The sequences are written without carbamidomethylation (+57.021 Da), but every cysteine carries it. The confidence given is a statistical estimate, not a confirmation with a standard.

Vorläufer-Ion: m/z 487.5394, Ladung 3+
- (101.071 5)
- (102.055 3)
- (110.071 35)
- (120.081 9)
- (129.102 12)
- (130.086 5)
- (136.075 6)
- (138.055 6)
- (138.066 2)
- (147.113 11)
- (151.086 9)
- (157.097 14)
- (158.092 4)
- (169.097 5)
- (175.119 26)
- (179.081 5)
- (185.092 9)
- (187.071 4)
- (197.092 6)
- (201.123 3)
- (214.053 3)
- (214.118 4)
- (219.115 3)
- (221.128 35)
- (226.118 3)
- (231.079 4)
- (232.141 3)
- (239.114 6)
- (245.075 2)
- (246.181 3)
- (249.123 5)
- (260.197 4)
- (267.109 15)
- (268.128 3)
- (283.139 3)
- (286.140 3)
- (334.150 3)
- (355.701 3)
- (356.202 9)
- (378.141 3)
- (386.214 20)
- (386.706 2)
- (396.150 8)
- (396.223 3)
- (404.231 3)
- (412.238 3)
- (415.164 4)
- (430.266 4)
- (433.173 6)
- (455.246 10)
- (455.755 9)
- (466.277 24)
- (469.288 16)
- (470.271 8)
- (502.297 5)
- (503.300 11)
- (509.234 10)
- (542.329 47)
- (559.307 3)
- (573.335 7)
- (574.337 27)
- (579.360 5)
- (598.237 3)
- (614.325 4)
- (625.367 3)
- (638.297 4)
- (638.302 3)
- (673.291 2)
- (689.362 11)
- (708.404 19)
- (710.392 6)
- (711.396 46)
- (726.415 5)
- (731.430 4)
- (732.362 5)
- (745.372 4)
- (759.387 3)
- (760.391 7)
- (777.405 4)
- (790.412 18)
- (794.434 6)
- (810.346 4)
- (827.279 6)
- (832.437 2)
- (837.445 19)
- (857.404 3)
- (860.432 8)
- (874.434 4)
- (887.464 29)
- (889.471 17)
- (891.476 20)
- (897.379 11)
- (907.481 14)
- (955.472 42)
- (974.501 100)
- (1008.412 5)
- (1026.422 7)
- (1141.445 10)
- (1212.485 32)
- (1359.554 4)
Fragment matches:
imm. E: 102.055
imm. H: 110.071
imm. F: 120.081
y1-NH3: 158.092
y1: 175.119
a2: 221.128
b2: 249.123
y3: 386.214
y11-NH3^2+: 598.237
y5: 638.302
y7: 810.346
y8: 897.379
y9-H2O: 1008.412
y9: 1026.422
y10: 1141.445
y11: 1212.485
y12: 1359.554
Candidates:
1) TFADESGDHDPNR (99%)
Chemical formula: C59H85N19O25; Calculated monoisotopic mass: 1459.5964 Da; Mass error: -0.0 ppm; Intensity explained: 21%; Bond coverage: 9 of 12; Measured neutral mass: 1459.596 Da

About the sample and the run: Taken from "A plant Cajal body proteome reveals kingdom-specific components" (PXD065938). The sample was obtained from Nicotiana benthamiana. Sample details: material: leaf nuclear fractions and isolated Cajal bodies; extract: fluorescence-activated sorted nuclei and particles, crosslink reversed; method: label-free, Orbitrap Exploris 480, top20 HCD; pooled peak list. Protease used: trypsin. Processing: isotope clusters collapsed and converted to charge 1; other peaks left as measured.